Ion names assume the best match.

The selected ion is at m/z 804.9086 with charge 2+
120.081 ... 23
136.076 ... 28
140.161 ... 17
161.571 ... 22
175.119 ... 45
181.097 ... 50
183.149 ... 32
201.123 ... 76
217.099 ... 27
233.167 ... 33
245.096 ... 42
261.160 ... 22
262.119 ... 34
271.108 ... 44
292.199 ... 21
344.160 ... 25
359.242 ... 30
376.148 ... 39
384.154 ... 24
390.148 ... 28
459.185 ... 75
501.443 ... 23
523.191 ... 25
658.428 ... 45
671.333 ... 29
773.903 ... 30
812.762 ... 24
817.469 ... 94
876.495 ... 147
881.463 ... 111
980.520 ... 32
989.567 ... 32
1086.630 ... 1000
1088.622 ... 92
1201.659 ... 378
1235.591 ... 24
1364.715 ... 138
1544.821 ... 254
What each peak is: 136.08 -> Y immonium, 175.12 -> y1, 181.10 -> b2-CH4SO, 217.10 -> a2, 245.10 -> b2, 344.16 -> b3-CH4SO, 359.24 -> y3, 376.15 -> internal-PYD, 390.15 -> b3-H2O, 459.19 -> b4-CH4SO, 523.19 -> b4, 658.43 -> y6, 876.50 -> y7, 989.57 -> y8, 1086.63 -> y9, 1201.66 -> y10, 1364.72 -> y11
Rank 1: M[Oxidation]PYDPLW[Dioxidation]SVIAIR [85%]
Modified residues: oxidation on M1 and dioxidation on W7
Elemental formula: C74H113N17O21S
Share of listed intensity explained: 67%
Residues whose order the peaks leave open: M1-P2, S8-I10, A11-I12

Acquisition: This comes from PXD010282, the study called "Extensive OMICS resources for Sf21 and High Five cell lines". The study's record names Spodoptera frugiperda and Trichoplusia ni. Sample conditions: strain: High Five; material: cells; extract: tryptic peptides, high pH reversed-phase prefractionated; method: MaxQuant Andromeda peak list, HCD FTMS. Cleaved with trypsin. Fragment peaks have been charge-reduced to 1+ wherever their charge could be determined.